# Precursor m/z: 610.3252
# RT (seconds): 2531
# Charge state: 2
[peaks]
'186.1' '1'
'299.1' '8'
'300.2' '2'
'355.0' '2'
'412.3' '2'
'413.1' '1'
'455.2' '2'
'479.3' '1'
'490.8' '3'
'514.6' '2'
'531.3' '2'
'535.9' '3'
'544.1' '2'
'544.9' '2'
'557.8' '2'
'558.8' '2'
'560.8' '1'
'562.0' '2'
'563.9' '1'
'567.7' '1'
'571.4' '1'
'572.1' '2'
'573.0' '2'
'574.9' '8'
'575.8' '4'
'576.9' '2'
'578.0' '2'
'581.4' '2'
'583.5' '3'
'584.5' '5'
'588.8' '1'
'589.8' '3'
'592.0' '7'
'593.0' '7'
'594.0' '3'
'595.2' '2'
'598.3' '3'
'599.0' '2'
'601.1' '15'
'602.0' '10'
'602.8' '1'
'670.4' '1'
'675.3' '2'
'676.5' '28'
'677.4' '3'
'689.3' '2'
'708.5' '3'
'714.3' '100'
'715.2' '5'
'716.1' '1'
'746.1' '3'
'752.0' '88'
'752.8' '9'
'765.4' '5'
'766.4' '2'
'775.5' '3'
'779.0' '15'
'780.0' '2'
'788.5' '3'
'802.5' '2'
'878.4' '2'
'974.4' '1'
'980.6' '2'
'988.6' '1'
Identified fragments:
531.3: y5
689.3: b7
746.1: b8
765.4: y7
766.4: y7 13C
878.4: y8
Best candidate: GGQVIYAGELGR
Assignment confidence: 90%
Could also be: none
Modified residues: none
Molecular formula: C53H86N16O17
Monoisotopic mass: 1218.6357 Da
Explained intensity: 4%
Cleavages seen: 4 of 11
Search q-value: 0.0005
Order not fixed by the main ion series: G1-V4, Y6-A7, E9-R12

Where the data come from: The protein sample was treated with trypsin for digestion. Frag. method: CID. Fragment masses are of low resolution, good to about 0.5 m/z.